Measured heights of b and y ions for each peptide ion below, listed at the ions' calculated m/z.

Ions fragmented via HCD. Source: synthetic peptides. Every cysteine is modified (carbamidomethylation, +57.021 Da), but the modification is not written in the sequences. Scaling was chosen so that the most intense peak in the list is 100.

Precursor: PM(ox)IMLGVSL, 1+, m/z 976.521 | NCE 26
    245.0954=20 <b2>
    358.1795=48 <b3>
    488.3079=7 <y5>
    489.2200=71 <b4>
    602.3041=58 <b5>
    619.3484=5 <y6>
    659.3255=37 <b6>
    732.4324=3 <y7>
    758.3939=100 <b7>
    845.4260=34 <b8>

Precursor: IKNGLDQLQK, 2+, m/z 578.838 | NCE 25
    147.1128=20 <y1>
    242.1863=27 <b2>
    275.1714=7 <y2>
    356.2292=7 <b3>
    516.3140=13 <y4>
    522.2958=49 <y9^2+>
    526.3348=2 <b5>
    631.3409=7 <y5>
    641.3617=11 <b6>
    744.4250=4 <y6>
    801.4465=20 <y7>
    882.5043=4 <b8>
    915.4894=100 <y8>
    1010.5629=11 <b9>

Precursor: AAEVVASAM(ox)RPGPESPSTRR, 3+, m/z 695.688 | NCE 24
    143.0815=17 <b2>
    175.1190=11 <y1>
    272.1241=38 <b3>
    308.6799=2 <y5^2+>
    352.1959=25 <y6^2+>
    371.1925=40 <b4>
    470.2609=17 <b5>
    541.2980=8 <b6>
    542.2807=7 <y10^2+>
    616.3525=2 <y5>
    620.3312=5 <y11^2+>
    628.3301=4 <b7>
    693.8489=12 <y12^2+>
    703.3846=2 <y6>
    729.3676=18 <y13^2+>
    772.8835=50 <y14^2+>
    808.4021=100 <y15^2+>
    827.3987=2 <b17^2+>
    857.9363=70 <y16^2+>
    907.4705=17 <y17^2+>
    955.9731=5 <b19^2+>
    971.9918=9 <y18^2+>
    1156.5779=2 <b12>
    1382.6732=5 <b14>

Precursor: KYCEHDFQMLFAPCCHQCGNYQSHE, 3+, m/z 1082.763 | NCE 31
    285.1194=56 <y2>
    372.1514=41 <y3>
    500.2100=15 <y4>
    554.7295=39 <b8^2+>
    620.2497=50 <b9^2+>
    676.7917=26 <b10^2+>
    718.2977=17 <b5>
    785.8445=17 <b12^2+>
    833.3246=39 <b6>
    834.3376=19 <y7>
    838.8036=100 <y13^2+>
    874.3221=22 <y14^2+>
    994.3683=17 <y8>
    1108.4517=24 <b8>
    1352.5762=24 <b10>
    1499.6447=20 <b11>
    1570.6818=28 <b12>
    1676.5999=22 <y13>

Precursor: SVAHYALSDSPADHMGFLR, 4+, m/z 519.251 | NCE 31
    175.1190=11 <y1>
    187.1077=8 <b2>
    258.1448=1 <b3>
    279.6372=1 <b5^2+>
    288.2030=5 <y2>
    315.1557=3 <b6^2+>
    316.1570=2 <y8^3+>
    348.5079=17 <y9^3+>
    371.6978=2 <b7^2+>
    377.5186=1 <y10^3+>
    380.6998=11 <y6^2+>
    395.2037=9 <b4>
    415.2138=3 <b8^2+>
    435.2714=2 <y3>
    438.2133=8 <y7^2+>
    473.7318=17 <y8^2+>
    492.2929=26 <y4>
    516.2433=1 <b10^2+>
    522.2582=100 <y9^2+>
    558.2671=13 <b5>
    565.7742=46 <y10^2+>
    600.2882=3 <b12^2+>
    606.2860=4 <y16^3+>
    623.3334=22 <y5>
    629.3042=50 <b6>
    629.9651=6 <y17^3+>
    657.8017=11 <b13^2+>
    662.9879=1 <y18^3+>
    666.8037=30 <y12^2+>
    723.3457=7 <y13^2+>
    742.3882=16 <b7>
    758.8643=5 <y14^2+>
    760.3923=21 <y6>
    829.4203=2 <b8>
    840.3959=8 <y15^2+>
    875.4193=14 <y7>
    944.4440=9 <y17^2+>
    944.4472=9 <b9>
    946.4564=11 <y8>
    1031.4792=1 <b10>
    1043.5092=11 <y9>
    1130.5411=3 <y10>
    1245.5681=1 <y11>
    1314.5961=1 <b13>
    1332.6001=1 <y12>

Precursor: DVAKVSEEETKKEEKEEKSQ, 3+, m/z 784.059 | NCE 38
    147.0764=64 <y1>
    215.1026=100 <b2>
    234.1084=48 <y2>
    286.1397=26 <b3>
    362.2034=43 <y3>
    414.2347=12 <b4>
    491.2460=22 <y4>
    513.3031=39 <b5>
    600.3351=8 <b6>
    620.2886=18 <y5>
    682.3568=15 <y11^2+>
    748.3835=20 <y6>
    875.9207=9 <y14^2+>
    877.4261=14 <y7>
    919.4367=36 <y15^2+>
    968.9709=35 <y16^2+>
    1006.4688=17 <y8>
    1134.5637=15 <y9>

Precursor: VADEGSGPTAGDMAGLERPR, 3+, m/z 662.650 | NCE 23
    171.1128=25 <b2>
    175.1190=1 <y1>
    214.6400=1 <y3^2+>
    286.1397=14 <b3>
    415.1823=10 <b4>
    465.2529=1 <y8^2+>
    472.2038=3 <b5>
    551.2771=5 <y10^2+>
    559.2358=3 <b6>
    586.7957=3 <y11^2+>
    616.2573=3 <b7>
    637.3195=1 <y12^2+>
    685.8459=29 <y13^2+>
    714.3566=44 <y14^2+>
    757.8726=30 <y15^2+>
    786.3834=81 <y16^2+>
    850.9047=31 <y17^2+>
    908.4182=100 <y18^2+>
    929.4985=1 <y8>
    943.9367=26 <y19^2+>

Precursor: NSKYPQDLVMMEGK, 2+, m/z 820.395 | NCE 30
    147.1128=12 <y1>
    202.0822=5 <b2>
    204.1343=10 <y2>
    330.1772=15 <b3>
    333.1768=7 <y3>
    464.2173=5 <y4>
    493.2405=41 <b4>
    574.2780=6 <y10^2+>
    595.2578=17 <y5>
    694.3262=7 <y6>
    719.8571=7 <y12^2+>
    807.4103=7 <y7>
    833.3788=3 <b7>
    922.4373=6 <y8>
    1045.5312=4 <b9>
    1050.4958=4 <y9>
    1147.5486=100 <y10>
    1310.6119=29 <y11>
    1493.6763=3 <b13>

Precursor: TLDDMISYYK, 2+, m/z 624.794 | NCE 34
    147.1128=30 <y1>
    215.1390=49 <b2>
    310.1761=57 <y2>
    330.1660=10 <b3>
    445.1929=8 <b4>
    473.2395=34 <y3>
    560.2715=73 <y4>
    576.2334=4 <b5>
    673.3555=27 <y5>
    804.3961=24 <y6>
    919.4230=26 <y7>
    1034.4500=100 <y8>
    1147.5339=5 <y9>

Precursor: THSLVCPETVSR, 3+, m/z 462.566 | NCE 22
    175.1190=1 <y1>
    231.6372=1 <y4^2+>
    239.1139=1 <b2>
    262.1510=1 <y2>
    269.6528=1 <b5^2+>
    326.1459=1 <b3>
    344.6848=13 <y6^2+>
    349.6682=3 <b6^2+>
    361.2194=2 <y3>
    398.1945=1 <b7^2+>
    424.7002=3 <y7^2+>
    439.2299=2 <b4>
    462.2671=100 <y4>
    513.2397=1 <b9^2+>
    538.2984=12 <b5>
    591.3097=2 <y5>
    688.3624=15 <y6>
    698.3290=8 <b6>
    848.3931=1 <y7>
    924.4244=1 <b8>

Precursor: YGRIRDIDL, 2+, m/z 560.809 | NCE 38
    132.1019=10 <y1>
    221.0921=4 <b2>
    247.1288=12 <y2>
    323.6928=8 <b5^2+>
    377.1932=7 <b3>
    381.2063=100 <b6^2+>
    437.7483=8 <b7^2+>
    450.7667=3 <y7^2+>
    479.2774=3 <y8^2+>
    490.2773=2 <b4>
    495.2618=58 <b8^2+>
    631.3409=7 <y5>